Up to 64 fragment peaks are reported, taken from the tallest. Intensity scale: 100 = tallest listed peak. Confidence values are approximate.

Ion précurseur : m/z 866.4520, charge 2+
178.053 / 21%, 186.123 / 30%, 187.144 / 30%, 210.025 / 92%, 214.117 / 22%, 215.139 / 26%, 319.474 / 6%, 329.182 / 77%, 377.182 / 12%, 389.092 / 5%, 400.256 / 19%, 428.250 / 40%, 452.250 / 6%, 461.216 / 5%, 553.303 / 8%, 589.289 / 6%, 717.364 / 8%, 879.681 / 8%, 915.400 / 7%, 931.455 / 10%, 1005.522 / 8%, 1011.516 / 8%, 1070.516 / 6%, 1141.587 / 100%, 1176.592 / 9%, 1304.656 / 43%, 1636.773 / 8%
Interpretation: TINVYPLTNYTFGTK
Certainty: very high
Modified residues: none; Monoisotopic mass: 1730.8879 Da; Share of listed intensity explained: 68%; From protein: Cleavage and polyadenylation specificity factor subunit 5 (cfim-1, Q93716); Species: Caenorhabditis elegans; Order not shown by the fragments: T1-I2, P6-L7, T8-Y10, F12-K15
Interpreted peaks: y10+ at 1141.587; b3+ at 329.182; y11+ at 1304.656; b4+ at 428.250; a2+ at 187.144; internal NV-CO at 186.123; b2+ at 215.139; internal NV at 214.117; a4+ at 400.256; internal NVY at 377.182; y8+ at 931.455; y5+ at 553.303; y4+ at 452.250

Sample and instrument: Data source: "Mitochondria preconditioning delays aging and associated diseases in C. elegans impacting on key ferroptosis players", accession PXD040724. The sample comes from Caenorhabditis elegans. Conditions of this sample: material: whole worms; extract: tryptic digest of worm lysate. Digest: trypsin. Spectrometer: Q Exactive.